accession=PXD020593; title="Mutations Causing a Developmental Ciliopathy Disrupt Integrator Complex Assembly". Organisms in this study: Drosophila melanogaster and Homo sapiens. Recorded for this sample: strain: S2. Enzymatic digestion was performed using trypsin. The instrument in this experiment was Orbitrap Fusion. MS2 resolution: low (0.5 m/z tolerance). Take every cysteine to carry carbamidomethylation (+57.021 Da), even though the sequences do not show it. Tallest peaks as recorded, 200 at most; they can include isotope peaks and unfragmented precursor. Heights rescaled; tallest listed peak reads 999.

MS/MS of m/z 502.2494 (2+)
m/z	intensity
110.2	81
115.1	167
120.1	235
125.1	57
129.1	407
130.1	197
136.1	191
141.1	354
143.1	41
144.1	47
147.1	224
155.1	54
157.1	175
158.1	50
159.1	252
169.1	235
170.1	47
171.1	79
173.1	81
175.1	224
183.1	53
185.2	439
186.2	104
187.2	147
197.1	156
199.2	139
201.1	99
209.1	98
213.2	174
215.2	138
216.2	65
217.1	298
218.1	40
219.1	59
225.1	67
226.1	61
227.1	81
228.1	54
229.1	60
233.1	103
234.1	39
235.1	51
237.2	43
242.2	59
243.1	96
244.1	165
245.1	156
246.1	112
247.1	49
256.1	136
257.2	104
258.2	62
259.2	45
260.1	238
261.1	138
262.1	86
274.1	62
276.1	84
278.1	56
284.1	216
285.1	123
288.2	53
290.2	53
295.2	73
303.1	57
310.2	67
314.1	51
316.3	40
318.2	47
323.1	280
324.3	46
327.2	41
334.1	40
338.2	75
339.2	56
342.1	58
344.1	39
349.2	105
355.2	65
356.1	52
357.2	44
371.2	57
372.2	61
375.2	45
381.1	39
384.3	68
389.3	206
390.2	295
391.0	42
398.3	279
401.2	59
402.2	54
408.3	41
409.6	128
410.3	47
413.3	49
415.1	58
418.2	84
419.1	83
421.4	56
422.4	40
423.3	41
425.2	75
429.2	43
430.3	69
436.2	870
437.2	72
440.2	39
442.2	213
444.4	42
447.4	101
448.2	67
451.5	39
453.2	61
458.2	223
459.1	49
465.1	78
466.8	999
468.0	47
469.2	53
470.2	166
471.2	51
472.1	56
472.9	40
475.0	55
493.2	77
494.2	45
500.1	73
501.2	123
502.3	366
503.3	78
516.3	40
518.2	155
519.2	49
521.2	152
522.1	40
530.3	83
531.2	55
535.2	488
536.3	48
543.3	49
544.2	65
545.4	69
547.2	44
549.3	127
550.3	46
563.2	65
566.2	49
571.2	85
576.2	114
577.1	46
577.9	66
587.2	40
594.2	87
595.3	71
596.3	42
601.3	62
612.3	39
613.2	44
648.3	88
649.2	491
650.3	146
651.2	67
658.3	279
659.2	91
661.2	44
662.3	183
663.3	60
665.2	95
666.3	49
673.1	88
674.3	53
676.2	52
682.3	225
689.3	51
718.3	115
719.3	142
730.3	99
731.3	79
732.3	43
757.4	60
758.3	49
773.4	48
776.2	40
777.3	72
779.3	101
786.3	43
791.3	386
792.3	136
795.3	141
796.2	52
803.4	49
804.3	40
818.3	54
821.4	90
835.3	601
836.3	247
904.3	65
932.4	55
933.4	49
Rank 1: APWMEELK (prob. 99%)
Modifications: none
Molecular formula: C46H70N10O13S
Monoisotopic mass: 1002.4845 Da
Error: -0.2 ppm
Explained intensity: 22%
Bond coverage: 7 of 7
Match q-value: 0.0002
Neutral mass: 1002.484 Da
Order not shown by the fragments: none
Peak identities: 466.8 y7 2+, 835.3 y6, 649.2 y5, 129.1 y1-H2O, 141.1 a2, 159.1 W immonium, 836.3 y6 isotope, 260.1 y2, 169.1 b2, 147.1 y1, 389.3 y3, 518.2 y4, 650.3 y5 isotope, 243.1 y2-NH3, 418.2 y6 2+, 355.2 b3, 932.4 y7, 519.2 y4 isotope, 327.2 a3